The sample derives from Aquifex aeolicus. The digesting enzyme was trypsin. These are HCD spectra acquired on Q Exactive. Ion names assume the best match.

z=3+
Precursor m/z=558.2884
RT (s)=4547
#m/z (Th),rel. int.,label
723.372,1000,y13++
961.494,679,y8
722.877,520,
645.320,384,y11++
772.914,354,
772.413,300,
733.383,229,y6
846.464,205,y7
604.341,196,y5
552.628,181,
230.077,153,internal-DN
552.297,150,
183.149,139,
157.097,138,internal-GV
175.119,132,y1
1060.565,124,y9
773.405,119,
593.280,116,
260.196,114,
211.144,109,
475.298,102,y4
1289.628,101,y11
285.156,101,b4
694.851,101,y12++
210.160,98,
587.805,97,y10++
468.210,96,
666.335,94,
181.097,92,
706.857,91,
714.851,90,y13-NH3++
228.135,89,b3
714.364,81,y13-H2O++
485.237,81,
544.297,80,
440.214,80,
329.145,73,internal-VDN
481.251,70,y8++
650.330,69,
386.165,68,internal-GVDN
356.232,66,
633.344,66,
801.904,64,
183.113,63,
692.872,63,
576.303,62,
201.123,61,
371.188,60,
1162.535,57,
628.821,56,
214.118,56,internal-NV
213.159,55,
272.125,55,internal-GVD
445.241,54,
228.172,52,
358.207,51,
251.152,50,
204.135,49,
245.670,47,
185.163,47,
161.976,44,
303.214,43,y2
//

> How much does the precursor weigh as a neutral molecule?
It is 1671.843 Da, since (m/z − 1.00728) × 3 gives that value.

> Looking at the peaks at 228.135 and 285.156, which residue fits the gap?
The residue matching the gap of 57.021 is glycine (G), residue mass 57.021.

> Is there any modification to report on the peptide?
No, none.

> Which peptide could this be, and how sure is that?
1) AGVGVDNVDIEEATKR (0.99)

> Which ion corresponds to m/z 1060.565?
The peak at m/z 1060.565 is assigned to y9, which represents the last 9 residues (VDIEEATKR), charge 1+.

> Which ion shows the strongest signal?
The ion observed at m/z 723.372 is y13++. It represents the last 13 residues (GVDNVDIEEATKR), charge 2+.

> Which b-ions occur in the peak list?
b3 and b4.

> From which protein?
D-3-phosphoglycerate dehydrogenase (serA, O67741), residues 72 to 87.